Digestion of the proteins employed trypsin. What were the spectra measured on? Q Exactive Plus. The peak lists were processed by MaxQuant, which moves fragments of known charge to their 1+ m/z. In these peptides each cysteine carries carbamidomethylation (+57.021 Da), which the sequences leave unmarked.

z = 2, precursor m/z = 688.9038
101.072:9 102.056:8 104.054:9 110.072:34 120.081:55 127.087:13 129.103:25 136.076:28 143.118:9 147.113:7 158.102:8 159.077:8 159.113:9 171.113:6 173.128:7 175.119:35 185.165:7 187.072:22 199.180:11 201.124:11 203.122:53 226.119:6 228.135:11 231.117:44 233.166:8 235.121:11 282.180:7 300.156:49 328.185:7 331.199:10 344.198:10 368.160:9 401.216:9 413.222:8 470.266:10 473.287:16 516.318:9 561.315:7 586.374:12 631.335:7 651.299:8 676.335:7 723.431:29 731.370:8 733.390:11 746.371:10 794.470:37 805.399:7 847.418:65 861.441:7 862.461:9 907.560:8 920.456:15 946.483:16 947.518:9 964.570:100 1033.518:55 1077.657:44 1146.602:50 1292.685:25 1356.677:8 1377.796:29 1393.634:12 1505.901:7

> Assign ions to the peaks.
175.119 y1 +R, 473.287 y4 +AVQ, 586.374 y5 +I, 723.431 y6 +H, 794.470 y7 +A, 907.560 y8 +L, 964.570 y9 +G, 1077.657 y10 +I, 187.072 b2 +DA, 300.156 b3 +L, 470.266 b5 +IG, 159.077 a2, 101.072 Q immonium, 110.072 H immonium

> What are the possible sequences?
DALIGLAHIAVQR
Match confidence: 99%

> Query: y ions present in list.
y1, y4, y5, y6, y7, y8, y9 and y10.

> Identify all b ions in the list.
b2, b3 and b5.